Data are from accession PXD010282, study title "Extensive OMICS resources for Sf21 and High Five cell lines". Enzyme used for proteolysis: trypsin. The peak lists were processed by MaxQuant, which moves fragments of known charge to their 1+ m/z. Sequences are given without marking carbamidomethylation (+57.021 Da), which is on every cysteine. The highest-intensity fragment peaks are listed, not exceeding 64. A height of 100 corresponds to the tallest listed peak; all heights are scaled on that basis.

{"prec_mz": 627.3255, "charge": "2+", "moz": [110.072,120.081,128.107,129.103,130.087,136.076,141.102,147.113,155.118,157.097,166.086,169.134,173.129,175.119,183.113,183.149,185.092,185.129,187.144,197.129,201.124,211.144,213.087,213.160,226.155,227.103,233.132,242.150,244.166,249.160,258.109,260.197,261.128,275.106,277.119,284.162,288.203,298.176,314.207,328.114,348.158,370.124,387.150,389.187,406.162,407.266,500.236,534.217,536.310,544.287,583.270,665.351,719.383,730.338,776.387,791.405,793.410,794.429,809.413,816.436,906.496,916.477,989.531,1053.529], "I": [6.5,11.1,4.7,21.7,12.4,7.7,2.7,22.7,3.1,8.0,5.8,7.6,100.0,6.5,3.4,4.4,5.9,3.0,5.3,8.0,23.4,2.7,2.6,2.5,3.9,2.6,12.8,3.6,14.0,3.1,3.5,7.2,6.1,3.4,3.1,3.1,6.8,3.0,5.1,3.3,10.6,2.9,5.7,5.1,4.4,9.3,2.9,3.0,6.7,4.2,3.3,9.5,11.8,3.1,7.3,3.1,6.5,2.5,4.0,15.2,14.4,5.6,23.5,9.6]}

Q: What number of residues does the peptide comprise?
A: Residues: 10.

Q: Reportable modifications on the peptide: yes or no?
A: Yes, the peptide bears oxidation on M3.

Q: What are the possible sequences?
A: TVM(+15.99)LQEEFIK, very strong

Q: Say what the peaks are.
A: 120.081 (Imm-F), 129.103 (y1-H2O+), 130.087 (y1-NH3+), 147.113 (y1+), 173.129 (a2+), 183.113 (b2-H2O+), 201.124 (b2+), 233.132 (internal-M(+15.99)L-CO), 242.150 (internal-LQ), 258.109 (internal-QE), 260.197 (y2+), 261.128 (internal-M(+15.99)L), 277.119 (internal-EF), 284.162 (b3-CH4SO+), 348.158 (b3+), 387.150 (internal-QEE), 389.187 (internal-M(+15.99)LQ), 406.162 (internal-EEF), 407.266 (y3+), 500.236 (internal-LQEE), 534.217 (internal-QEEF), 536.310 (y4+), 665.351 (y5+), 776.387 (y6-NH3+), 793.410 (y6+), 906.496 (y7+), 989.531 (y8-CH4SO+), 1053.529 (y8+)

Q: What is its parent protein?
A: type I protein arginine methyltransferase (LOC118277099, A0A2H1V0N7, Spodoptera frugiperda), residues 513 to 522 (other genes whose proteins hold it: 1).

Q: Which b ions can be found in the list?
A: b2 and b3.

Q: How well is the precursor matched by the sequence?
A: The error is -0.7 ppm, given a calculated m/z of 627.3259.